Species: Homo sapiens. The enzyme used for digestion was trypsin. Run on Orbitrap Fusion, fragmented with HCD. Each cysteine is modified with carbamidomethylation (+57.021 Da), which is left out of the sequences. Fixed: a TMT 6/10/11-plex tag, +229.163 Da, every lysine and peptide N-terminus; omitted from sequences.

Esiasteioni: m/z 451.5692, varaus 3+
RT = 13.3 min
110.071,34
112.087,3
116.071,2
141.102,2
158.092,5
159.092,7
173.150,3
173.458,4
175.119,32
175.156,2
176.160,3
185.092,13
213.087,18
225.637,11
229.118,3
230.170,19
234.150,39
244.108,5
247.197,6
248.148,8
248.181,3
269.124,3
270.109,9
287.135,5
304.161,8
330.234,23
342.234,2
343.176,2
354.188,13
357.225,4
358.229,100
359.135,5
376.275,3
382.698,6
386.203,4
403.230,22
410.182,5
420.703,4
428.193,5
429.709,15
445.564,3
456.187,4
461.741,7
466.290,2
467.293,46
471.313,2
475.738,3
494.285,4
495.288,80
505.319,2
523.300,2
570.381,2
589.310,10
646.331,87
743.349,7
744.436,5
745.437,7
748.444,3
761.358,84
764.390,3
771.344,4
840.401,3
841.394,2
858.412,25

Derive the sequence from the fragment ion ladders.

The precursor's neutral mass is 1351.686 Da, given m/z 451.5692 and charge 3+.

y ions, from the C-terminus, starting at water plus a proton (19.018):
y1 175.119: +156.101 = R
y2 304.161: +129.042 = E
y3 403.230: +99.069 = V
y4 589.310: +186.080 = W
y5 646.331: +57.021 = G
y6 761.358: +115.027 = D
y7 858.412: +97.054 = P
Gap between the last y ion and the whole peptide (MH+): 494.28 = a gap that fits H + Q, after taking off the terminal +229.16 (order open)

Take a proton (1.007) as the start and read the b series from the N-terminus:
b1 358.229: +357.222 = Q with the terminal +229.16
b2 495.288: +137.059 = H
b ion 764.390: +269.102 = residues not identified by this step

Peptide matched to the spectrum: QHPDGWVER, computed mass 1351.684 Da.

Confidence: firm
Ions assigned: 110.071 -> imm(H) | 112.087 -> imm(R-NH3) | 158.092 -> y1-NH3 | 159.092 -> imm(W) | 175.119 -> y1 | 185.092 -> internal-PD-CO | 213.087 -> internal-PD | 229.118 -> internal-VE | 230.170 -> whole tag | 244.108 -> internal-GW | 248.148 -> b2++ | 270.109 -> internal-PDG | 287.135 -> y2-NH3 | 304.161 -> y2 | 330.234 -> a1 | 343.176 -> internal-GWV | 354.188 -> b4++ | 358.229 -> b1 | 359.135 -> internal-DGW | 382.698 -> b5++ | 386.203 -> y3-NH3 | 403.230 -> y3 | 420.703 -> y7-H2O++ | 429.709 -> y7++ | 445.564 -> precursor-H2O+++ | 456.187 -> internal-PDGW | 467.293 -> a2 | 475.738 -> b6++ | 495.288 -> b2 | 589.310 -> y4 | 646.331 -> y5 | 743.349 -> y6-H2O | 761.358 -> y6 | 764.390 -> b5 | 840.401 -> y7-H2O | 858.412 -> y7